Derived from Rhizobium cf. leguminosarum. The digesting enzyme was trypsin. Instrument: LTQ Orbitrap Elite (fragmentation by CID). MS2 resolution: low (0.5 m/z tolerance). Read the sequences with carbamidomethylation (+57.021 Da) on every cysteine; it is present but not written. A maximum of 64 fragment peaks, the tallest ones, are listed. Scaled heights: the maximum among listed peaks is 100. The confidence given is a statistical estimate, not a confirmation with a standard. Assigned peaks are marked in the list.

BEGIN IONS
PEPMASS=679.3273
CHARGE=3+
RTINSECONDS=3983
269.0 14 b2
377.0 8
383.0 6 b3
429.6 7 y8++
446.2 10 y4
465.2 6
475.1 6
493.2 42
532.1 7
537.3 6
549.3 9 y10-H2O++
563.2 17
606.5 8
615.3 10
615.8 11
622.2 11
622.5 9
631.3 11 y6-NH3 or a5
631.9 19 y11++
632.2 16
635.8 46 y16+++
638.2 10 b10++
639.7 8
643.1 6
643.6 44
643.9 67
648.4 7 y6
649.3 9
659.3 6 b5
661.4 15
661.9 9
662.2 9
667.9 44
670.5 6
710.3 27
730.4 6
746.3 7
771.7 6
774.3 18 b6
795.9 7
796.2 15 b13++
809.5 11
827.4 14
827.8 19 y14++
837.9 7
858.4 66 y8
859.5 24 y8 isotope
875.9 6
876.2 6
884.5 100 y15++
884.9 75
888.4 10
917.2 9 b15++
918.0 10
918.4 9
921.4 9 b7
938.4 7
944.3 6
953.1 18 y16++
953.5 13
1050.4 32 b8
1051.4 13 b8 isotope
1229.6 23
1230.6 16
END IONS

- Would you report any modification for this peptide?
  No modification to report.

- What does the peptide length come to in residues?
  Peptide length = 17 residues.

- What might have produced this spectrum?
  MHNYLDFEKPISDLEGK
Confidence: high, 99%

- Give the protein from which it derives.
  Acetyl-coenzyme A carboxylase carboxyl transferase subunit alpha (accA, B5ZSI8, Rhizobium leguminosarum), residues 1 to 17; number of other genes with the same peptide: 1.